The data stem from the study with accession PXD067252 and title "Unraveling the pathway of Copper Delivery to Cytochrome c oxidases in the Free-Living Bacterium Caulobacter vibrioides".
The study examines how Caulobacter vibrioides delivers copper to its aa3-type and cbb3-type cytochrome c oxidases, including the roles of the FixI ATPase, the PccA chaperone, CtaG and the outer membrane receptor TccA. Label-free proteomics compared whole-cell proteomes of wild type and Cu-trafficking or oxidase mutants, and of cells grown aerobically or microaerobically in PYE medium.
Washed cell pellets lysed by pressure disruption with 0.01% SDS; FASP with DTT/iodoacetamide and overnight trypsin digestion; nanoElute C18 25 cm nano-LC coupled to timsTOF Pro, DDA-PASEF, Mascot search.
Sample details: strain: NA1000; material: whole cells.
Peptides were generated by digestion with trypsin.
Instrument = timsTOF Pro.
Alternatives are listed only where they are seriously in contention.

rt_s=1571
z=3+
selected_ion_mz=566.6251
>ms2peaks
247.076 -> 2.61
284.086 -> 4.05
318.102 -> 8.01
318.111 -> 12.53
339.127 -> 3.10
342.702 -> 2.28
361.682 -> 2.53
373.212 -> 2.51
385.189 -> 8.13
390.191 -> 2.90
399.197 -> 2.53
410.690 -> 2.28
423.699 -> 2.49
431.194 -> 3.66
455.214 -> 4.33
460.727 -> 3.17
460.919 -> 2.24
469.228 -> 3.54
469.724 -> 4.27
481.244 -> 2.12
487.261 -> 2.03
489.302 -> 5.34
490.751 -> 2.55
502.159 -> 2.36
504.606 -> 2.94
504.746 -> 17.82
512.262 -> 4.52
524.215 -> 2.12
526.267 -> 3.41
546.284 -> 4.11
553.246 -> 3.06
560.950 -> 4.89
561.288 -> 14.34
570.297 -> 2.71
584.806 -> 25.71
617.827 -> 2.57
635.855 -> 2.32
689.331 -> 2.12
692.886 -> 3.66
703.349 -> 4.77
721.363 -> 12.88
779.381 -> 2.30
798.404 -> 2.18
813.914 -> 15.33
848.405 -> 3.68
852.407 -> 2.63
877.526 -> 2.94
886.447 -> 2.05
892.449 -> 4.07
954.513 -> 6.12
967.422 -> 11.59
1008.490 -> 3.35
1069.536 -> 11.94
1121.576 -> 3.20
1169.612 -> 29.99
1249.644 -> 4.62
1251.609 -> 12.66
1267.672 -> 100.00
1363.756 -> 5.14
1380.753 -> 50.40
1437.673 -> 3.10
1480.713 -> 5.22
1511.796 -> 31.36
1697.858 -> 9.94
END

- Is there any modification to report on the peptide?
  No, nothing to report.

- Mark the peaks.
  489.30	y5
798.40	y8 +DGH
954.51	y9 +R
1069.54	y10 +D
584.81	y11^2 +V
1267.67	y12 +V
1380.75	y13 +I
1511.80	y14 +M
504.61	y14^3
813.91	y15^2 +D
318.11	b3 +ADM
431.19	b4 +I
526.27	y10-H2O^2
560.95	p-NH3^3
1697.86	p
247.08	int(DM)

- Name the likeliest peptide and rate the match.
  {"ADMIVVDRDGHSAALK": "near certain, 99%"}